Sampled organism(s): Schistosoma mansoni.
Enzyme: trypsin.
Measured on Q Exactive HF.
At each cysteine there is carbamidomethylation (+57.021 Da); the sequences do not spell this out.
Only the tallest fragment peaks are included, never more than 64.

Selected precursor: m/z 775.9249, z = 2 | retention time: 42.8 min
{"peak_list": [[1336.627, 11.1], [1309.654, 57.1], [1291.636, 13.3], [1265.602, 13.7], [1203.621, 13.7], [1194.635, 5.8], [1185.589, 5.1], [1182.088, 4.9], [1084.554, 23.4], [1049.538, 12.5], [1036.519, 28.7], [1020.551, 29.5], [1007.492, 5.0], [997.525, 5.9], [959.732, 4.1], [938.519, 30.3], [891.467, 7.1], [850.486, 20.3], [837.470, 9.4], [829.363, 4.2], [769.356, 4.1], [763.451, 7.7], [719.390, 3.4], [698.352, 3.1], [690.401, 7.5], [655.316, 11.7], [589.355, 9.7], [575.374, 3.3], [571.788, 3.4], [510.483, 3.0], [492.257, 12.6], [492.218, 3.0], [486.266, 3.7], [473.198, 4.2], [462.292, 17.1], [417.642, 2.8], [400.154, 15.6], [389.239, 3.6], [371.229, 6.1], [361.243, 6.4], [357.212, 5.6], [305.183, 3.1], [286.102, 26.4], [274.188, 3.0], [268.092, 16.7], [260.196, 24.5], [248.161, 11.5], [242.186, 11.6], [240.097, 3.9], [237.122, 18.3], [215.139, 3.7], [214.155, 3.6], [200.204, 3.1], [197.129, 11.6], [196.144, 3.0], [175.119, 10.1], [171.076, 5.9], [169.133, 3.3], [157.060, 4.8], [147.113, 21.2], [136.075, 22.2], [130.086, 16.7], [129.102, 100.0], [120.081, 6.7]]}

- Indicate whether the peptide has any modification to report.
  No modification to report.

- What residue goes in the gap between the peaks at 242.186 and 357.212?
  Spacing 115.026 -> aspartate (D), residue mass 115.027.

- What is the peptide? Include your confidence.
  IKDQQTFTSIELK 99%

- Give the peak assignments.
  [(147.11, "y1"), (260.20, "y2"), (389.24, "y3"), (589.36, "y5"), (690.40, "y6"), (837.47, "y7"), (938.52, "y8"), (1194.64, "y10"), (1309.65, "y11"), (242.19, "b2"), (357.21, "b3"), (129.10, "y1-H2O"), (130.09, "y1-NH3"), (371.23, "y3-H2O"), (473.20, "internal-DQQT"), (120.08, "immonium F")]
Likely also present: DSTYSM[Oxidation]SSTLTLTK (2+), giving y2 248.16, y3 361.24, y4 462.29, y5 575.37, y7 763.45, y8 850.49, y9 997.53, y10 1084.55